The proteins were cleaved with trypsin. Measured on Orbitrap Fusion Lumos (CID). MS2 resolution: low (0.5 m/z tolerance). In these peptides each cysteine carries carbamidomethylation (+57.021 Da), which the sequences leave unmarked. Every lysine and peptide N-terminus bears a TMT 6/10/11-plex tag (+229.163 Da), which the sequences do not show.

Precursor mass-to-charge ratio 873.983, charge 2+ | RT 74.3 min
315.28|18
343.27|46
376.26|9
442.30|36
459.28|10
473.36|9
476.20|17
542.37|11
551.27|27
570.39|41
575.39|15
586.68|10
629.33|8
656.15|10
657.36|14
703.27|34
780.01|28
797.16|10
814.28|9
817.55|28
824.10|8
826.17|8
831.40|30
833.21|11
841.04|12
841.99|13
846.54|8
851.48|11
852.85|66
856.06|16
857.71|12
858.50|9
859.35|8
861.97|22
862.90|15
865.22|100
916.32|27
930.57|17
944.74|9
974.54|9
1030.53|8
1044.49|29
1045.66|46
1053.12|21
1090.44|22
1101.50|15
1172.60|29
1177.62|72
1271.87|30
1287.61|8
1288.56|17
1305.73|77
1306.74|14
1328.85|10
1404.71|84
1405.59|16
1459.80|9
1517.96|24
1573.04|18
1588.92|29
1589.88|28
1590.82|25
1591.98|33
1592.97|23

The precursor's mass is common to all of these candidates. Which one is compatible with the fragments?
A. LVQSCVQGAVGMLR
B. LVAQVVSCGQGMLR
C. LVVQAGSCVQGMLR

Answer: A

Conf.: confident
Peak identities: 476.20 is y4; 575.39 is y5; 703.27 is y7; 831.40 is y8; 930.57 is y9; 1090.44 is y10; 1177.62 is y11; 1305.73 is y12; 1404.71 is y13; 343.27 is b1; 442.30 is b2; 570.39 is b3; 657.36 is b4; 817.55 is b5; 916.32 is b6; 1044.49 is b7; 1101.50 is b8; 1172.60 is b9; 1271.87 is b10; 1328.85 is b11; 1459.80 is b12; 459.28 is y4-17; 1287.61 is y12-18; 1288.56 is y12-17; 315.28 is a1; 542.37 is a3; 629.33 is a4 or y6-17; 865.22 is precursor-18^2+; 1306.74 is y12 isotope; 1405.59 is y13 isotope